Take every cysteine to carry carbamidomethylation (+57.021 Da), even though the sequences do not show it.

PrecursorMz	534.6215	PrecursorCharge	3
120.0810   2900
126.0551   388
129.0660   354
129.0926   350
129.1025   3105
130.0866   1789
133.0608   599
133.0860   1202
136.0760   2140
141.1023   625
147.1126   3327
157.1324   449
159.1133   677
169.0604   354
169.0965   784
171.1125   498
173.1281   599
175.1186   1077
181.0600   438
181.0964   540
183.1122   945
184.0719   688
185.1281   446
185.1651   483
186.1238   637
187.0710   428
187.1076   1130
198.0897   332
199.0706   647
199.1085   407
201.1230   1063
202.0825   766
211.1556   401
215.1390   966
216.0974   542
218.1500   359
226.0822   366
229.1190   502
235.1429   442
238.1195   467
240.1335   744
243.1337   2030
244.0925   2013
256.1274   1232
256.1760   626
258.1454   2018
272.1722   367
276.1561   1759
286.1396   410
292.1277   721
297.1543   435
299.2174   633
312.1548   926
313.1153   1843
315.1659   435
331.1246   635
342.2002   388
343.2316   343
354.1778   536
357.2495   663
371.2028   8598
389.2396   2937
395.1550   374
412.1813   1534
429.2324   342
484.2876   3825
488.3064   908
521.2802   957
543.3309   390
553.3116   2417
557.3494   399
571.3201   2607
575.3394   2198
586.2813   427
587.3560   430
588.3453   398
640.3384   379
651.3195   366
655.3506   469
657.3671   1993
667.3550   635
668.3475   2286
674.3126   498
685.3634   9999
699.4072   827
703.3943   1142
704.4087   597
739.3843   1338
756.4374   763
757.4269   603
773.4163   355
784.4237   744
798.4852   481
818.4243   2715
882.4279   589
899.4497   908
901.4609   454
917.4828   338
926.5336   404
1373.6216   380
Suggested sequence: RVDISNVDQSVLEK (near certain)
Modified residues: none | Theoretical neutral mass: 1600.8420 Da | Error: +0.4 ppm | Matched intensity: 69% | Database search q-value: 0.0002 | Organism: Aspergillus fumigatus | Measured neutral mass: 1600.843 Da | Residues whose order the peaks leave open: R1-V2
Ions assigned:
b2-NH3²⁺: 120.0810
y1-H2O: 129.1025
y1-NH3: 130.0866
y1: 147.1126
int SV-CO: 159.1133
int SV-H2O: 169.0965
int IS-CO: 173.1281
int IS-H2O: 183.1122
int SN-H2O: 184.0719
int SV: 187.1076
int IS: 201.1230
int SN: 202.0825
int LE-CO: 215.1390
int QS: 216.0974
int DI: 229.1190
int LE: 243.1337
int DQ: 244.0925
b2: 256.1760
y2-H2O: 258.1454
y2: 276.1561
int ISN-H2O: 297.1543
int DQS-H2O: 313.1153
int ISN: 315.1659
int DQS: 331.1246
int VLE: 342.2002
b3-NH3: 354.1778
b3: 371.2028
y3: 389.2396
int SVLE: 429.2324
b4: 484.2876
y4: 488.3064
b5-H2O: 553.3116
b5: 571.3201
y5: 575.3394
a6: 657.3671
b6-H2O: 667.3550
b6: 685.3634
y6: 703.3943
a7: 756.4374
b7: 784.4237
y7: 818.4243
b8-NH3: 882.4279
b8: 899.4497
y8: 917.4828

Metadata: The sample analysed here came from Aspergillus fumigatus CEA10. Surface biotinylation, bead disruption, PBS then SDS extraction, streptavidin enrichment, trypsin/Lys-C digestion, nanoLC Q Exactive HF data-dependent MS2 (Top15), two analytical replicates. Sample conditions: strain: CEA10; extract: SDS buffer extract. Protease used: trypsin. Measurements were performed with Q Exactive HF as the instrument.